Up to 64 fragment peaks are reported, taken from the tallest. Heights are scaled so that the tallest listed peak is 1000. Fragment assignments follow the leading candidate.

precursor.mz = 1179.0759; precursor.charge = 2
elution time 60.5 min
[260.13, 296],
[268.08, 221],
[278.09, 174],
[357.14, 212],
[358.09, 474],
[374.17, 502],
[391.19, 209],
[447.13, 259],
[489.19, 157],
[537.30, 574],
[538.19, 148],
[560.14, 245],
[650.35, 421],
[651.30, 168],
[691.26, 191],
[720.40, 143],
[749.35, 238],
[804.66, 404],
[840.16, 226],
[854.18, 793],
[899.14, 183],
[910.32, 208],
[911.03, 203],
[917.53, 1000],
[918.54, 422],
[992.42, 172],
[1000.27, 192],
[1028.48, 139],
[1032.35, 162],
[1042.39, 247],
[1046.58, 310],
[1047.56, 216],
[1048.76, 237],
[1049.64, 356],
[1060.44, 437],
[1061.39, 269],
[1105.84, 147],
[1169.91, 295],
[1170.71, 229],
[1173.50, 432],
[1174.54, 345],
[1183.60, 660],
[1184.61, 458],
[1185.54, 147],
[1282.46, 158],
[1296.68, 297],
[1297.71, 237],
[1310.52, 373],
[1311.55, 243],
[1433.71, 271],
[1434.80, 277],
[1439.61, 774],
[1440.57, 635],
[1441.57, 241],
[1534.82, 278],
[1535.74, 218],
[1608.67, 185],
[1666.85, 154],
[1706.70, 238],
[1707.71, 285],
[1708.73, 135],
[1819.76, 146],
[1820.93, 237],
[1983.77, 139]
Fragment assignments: y2 at 260.13 | y3-NH3 at 357.14 | b3 at 358.09 | y3 at 374.17 | b4 at 489.19 | y4 at 537.30 | y4 iso1 at 538.19 | b5 at 560.14 | y5 at 650.35 | y5 iso1 at 651.30 | b6 at 691.26 | b12(2+) at 720.40 | y6 at 749.35 | b14(2+) at 804.66 | b15(2+) at 854.18 | y15(2+) at 899.14 | y8 at 917.53 | y8 iso1 at 918.54 | y17(2+) at 1000.27 | y9-H2O at 1028.48 | a9 at 1032.35 | b9-H2O at 1042.39 | y9 at 1046.58 | y9 iso1 at 1047.56 | b9 at 1060.44 | b9 iso1 at 1061.39 | b10 at 1173.50 | b10 iso1 at 1174.54 | y10 at 1183.60 | y10 iso1 at 1184.61 | y11 at 1296.68 | y11 iso1 at 1297.71 | b11 at 1310.52 | b11 iso1 at 1311.55 | y12 at 1433.71 | y12 iso1 at 1434.80 | b12 at 1439.61 | b12 iso1 at 1440.57 | y13 at 1534.82 | y13 iso1 at 1535.74 | b15 at 1706.70 | b15 iso1 at 1707.71 | b16 at 1819.76
Suggested sequence: IEDMAMMTHLHEPAVLYNLK with an M+1 precursor
Chance of being right: 25%
Other candidates: none close
Observed mass: 2356.137 Da (M+1 peak)

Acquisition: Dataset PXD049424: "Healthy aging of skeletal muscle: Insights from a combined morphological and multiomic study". Sample from Homo sapiens. The enzyme used for digestion was trypsin. Spectra were acquired by HCD fragmentation; the instrument was Orbitrap Fusion Lumos. MS2 resolution: low (0.5 m/z tolerance).